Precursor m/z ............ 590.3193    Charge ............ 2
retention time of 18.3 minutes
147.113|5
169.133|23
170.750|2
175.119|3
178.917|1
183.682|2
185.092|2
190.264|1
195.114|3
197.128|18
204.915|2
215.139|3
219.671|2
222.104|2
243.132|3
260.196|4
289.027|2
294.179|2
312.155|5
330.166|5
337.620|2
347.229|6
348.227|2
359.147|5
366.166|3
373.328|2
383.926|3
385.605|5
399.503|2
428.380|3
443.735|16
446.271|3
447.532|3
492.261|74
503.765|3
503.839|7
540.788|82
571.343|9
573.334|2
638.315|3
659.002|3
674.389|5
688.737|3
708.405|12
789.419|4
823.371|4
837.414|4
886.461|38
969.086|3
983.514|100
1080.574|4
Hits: {"VPPPDTVQQAK": "99%"}
Modifications: none
Chemical formula: C52H86N14O17
Calculated monoisotopic mass: 1178.6295 Da
Intensity explained: 74%
Measured neutral mass: 1178.624 Da
Peptide ends: one end was not made by the enzyme
Marked peaks:
- y1, 147.11
- y5, 573.33
- y6, 674.39
- y8, 886.46
- y8^2, 443.74
- y9, 983.51
- y9^2, 492.26
- y10, 1080.57
- y10^2, 540.79
- b2, 197.13
- b3, 294.18
- a2, 169.13
- int PP, 195.11
- int PPDTVQ, 638.32

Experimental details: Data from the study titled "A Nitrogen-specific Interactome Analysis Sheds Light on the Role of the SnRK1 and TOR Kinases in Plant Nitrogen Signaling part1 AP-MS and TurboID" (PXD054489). The sample was prepared from Arabidopsis thaliana. Sample details: strain: PSB-D cell culture; material: cell suspension culture cells. Protease: trypsin. Analysis was carried out on Q Exactive.